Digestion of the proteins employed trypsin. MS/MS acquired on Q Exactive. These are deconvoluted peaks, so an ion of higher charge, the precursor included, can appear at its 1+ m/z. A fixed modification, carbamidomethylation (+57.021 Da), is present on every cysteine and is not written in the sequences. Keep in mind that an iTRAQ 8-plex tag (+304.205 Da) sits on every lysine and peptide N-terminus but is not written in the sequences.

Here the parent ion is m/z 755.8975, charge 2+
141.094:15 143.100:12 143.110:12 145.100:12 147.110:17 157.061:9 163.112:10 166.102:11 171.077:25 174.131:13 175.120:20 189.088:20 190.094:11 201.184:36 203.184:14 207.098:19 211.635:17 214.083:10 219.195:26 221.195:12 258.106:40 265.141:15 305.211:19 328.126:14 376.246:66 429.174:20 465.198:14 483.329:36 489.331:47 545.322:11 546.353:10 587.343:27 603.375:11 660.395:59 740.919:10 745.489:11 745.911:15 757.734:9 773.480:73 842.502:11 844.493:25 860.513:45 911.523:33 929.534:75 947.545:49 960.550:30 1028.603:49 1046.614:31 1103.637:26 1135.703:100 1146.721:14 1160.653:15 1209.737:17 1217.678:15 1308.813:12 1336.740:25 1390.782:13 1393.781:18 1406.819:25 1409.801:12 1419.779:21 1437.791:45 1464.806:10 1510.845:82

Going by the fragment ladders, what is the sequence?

The precursor has m/z 755.8975 and charge 2+, which gives a neutral mass of 1509.780 Da.

b ladder from the N-terminus, baseline proton = 1.007:
b1 376.246: +375.239 = A with the terminal +304.21
b2 489.331: +113.085 = L/I
b3 546.353: +57.022 = G
b4 603.375: +57.022 = G
b5 660.395: +57.020 = G
b6 773.480: +113.085 = L/I
b7 860.513: +87.033 = S
b8 947.545: +87.032 = S
b9 1046.614: +99.069 = V
b10 1103.637: +57.023 = G
b11 1160.653: +57.016 = G
b12 1217.678: +57.025 = G
End of the b ladder to MH+ - H2O: 275.10 = a mass that would fit M(+15.99) + Q

Combined: ALGGGLSSVGGG<275.10>. These steps give only the mass of each gap. Each L may be isoleucine.

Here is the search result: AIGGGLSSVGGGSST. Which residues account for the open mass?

SST accounts for the 275.10 gap (calc. 275.112).
The peptide's calculated mass is 1509.794 Da.

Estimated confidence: high
Explained peaks: 189.088 = y2-H2O, 207.098 = y2, 305.211 = tag ion, 376.246 = b1, 465.198 = y6, 489.331 = b2, 546.353 = b3, 603.375 = b4, 660.395 = b5, 745.489 = a6, 773.480 = b6, 842.502 = b7-H2O, 860.513 = b7, 929.534 = b8-H2O, 947.545 = b8, 1028.603 = b9-H2O, 1046.614 = b9, 1103.637 = b10, 1160.653 = b11, 1217.678 = b12